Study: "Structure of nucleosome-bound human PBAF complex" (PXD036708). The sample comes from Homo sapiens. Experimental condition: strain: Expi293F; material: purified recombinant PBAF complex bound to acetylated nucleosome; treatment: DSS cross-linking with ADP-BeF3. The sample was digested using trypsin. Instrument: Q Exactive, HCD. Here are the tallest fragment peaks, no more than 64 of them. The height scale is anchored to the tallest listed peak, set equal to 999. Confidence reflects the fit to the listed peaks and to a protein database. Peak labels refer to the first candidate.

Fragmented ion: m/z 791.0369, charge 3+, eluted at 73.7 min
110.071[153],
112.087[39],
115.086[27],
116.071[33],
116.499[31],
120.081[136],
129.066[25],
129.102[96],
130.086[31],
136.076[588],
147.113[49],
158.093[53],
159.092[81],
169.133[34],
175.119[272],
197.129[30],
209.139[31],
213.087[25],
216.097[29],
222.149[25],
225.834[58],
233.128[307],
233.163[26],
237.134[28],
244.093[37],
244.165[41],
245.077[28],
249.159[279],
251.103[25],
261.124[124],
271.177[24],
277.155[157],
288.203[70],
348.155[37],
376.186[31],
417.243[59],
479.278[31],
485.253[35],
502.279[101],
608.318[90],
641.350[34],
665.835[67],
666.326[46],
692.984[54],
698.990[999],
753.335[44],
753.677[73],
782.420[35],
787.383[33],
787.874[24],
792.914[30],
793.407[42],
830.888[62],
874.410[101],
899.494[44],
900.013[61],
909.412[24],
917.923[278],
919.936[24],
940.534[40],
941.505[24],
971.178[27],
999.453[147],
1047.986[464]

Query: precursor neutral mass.
Result 2370.089 Da; calc: (m/z − 1.00728) × 3.

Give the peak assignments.
175.119: y_1, 502.279: y_4, 479.278: y_7 2+, 608.318: y_9 2+, 665.835: y_10 2+, 787.383: y_12 2+, 830.888: y_13 2+, 874.410: y_14 2+, 917.923: y_15 2+, 999.453: y_16 2+, 1047.986: y_17 2+, 698.990: y_17 3+, 277.155: b_2, 158.093: y_1-NH3, 485.253: y_4-NH3, 641.350: y_5-NH3, 940.534: y_7-NH3, 909.412: b_8-NH3, 249.159: a_2, 169.133: int(PV-CO), 197.129: int(PV), 216.097: int(SQ), 233.128: int(YP-CO), 244.093: int(QD), 245.077: int(DE), 251.103: int(YS), 261.124: int(YP), 348.155: int(PYS), 112.087: imm. R-NH3, 136.076: imm. Y, 159.092: imm. W

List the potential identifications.
IYPYSSSQDDEEWLRPVMR [very strong]